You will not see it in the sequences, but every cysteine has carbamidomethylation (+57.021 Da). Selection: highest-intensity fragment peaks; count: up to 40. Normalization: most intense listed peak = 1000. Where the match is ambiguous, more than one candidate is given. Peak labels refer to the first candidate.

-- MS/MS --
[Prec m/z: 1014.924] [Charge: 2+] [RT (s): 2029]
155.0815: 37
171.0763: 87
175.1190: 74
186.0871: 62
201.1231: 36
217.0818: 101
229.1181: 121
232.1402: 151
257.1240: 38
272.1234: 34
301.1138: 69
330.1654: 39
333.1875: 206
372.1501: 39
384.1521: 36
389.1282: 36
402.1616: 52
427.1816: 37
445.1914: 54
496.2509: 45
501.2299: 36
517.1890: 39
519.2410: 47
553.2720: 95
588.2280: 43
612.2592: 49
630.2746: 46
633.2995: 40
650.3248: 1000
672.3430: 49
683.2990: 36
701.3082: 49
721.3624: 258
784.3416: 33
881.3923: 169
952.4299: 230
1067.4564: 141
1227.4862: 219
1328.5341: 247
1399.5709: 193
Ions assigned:
mz,ion
155.0815,PG internal
175.1190,y1
186.0871,GQ internal
201.1231,a2
217.0818,DT internal
229.1181,b2
232.1402,y2
257.1240,GQA internal
301.1138,DGQ internal
330.1654,b3
333.1875,y3
372.1501,DGQA internal
389.1282,DTDG internal
402.1616,TDGQ internal
427.1816,b4-18
445.1914,b4
496.2509,y4
553.2720,y5
612.2592,b6-18
630.2746,b6
633.2995,y6-17
650.3248,y6
683.2990,b7-18
701.3082,b7
721.3624,y7
784.3416,b8-18
881.3923,y8
952.4299,y9
1067.4564,y10
1227.4862,y11
1328.5341,y12
1399.5709,y13
Peptide call: LDTDGQATCDACAPGYTGR - 99%
Formula: C80H125N25O33S2; Intensity explained: 91%; Cleavages seen: 16 of 18; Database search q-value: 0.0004; Source protein: Basement membrane-specific heparan sulfate proteoglycan core protein (Hspg2, Q05793); Taxon: Mus musculus; Precursor neutral mass: 2027.833 Da; Specificity: one end was not made by the enzyme

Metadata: This one is from Mus musculus. Recorded for this sample: treatment: pulsed SILAC heavy lysine diet. The digest was prepared with trypsin. The peptide ions were fragmented by HCD.